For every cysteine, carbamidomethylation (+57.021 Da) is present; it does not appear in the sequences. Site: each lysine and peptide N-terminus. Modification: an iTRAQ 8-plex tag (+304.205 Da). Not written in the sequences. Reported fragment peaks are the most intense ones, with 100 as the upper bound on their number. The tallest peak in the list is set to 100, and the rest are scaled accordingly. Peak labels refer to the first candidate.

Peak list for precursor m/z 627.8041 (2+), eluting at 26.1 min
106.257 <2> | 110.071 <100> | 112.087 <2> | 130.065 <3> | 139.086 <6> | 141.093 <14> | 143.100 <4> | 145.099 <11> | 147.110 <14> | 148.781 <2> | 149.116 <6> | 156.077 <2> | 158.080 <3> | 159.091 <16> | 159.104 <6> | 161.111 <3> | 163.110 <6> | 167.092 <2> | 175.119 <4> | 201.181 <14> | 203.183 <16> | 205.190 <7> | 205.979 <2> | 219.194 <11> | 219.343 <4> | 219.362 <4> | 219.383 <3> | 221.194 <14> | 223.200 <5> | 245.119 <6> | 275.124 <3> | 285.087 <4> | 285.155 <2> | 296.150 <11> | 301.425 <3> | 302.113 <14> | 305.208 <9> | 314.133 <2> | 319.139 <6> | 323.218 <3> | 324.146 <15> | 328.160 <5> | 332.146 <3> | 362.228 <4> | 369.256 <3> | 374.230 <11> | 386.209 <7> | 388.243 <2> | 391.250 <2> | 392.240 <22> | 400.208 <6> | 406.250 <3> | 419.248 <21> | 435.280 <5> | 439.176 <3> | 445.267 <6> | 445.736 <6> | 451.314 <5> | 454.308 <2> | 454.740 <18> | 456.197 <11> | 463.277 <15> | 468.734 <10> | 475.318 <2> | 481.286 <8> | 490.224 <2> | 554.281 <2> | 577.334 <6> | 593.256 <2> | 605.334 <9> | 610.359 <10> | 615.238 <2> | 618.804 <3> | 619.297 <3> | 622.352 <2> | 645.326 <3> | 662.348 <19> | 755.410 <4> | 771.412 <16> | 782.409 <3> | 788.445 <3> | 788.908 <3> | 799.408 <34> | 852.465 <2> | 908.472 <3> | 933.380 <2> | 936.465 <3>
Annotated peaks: 319.139 y2, 456.197 y3, 593.256 y4, 419.248 b1, 605.334 b2, 662.348 b3, 799.408 b4, 400.208 b4(2+), 936.465 b5, 468.734 b5(2+), 302.113 y2-NH3, 439.176 y3-NH3, 645.326 b3-NH3, 391.250 a1, 577.334 a2, 771.412 a4, 908.472 a5, 618.804 p-H2O(2+), 619.297 p-NH3(2+), 332.146 internal GHH, 110.071 imm H, 159.091 imm W, 305.208 cleaved tag
Rank 1: NWGHHWN
Confidence: very likely, 90%
PTMs: only the fixed ones | Calculated mass: 1253.5997 Da | Explained intensity: 45% | Cleavages seen: 5 of 6 | Precursor neutral mass: 1253.594 Da | Specificity: one end was not made by the enzyme | Residues the ladder does not order: W6-N7

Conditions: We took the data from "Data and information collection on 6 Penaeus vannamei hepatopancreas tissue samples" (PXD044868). Sample species: Penaeus vannamei. Experimental condition: material: hepatopancreas; treatment: white spot syndrome virus infection; time: 12 h post infection. Proteolysis: trypsin. The mass spectrometer was Q Exactive HF.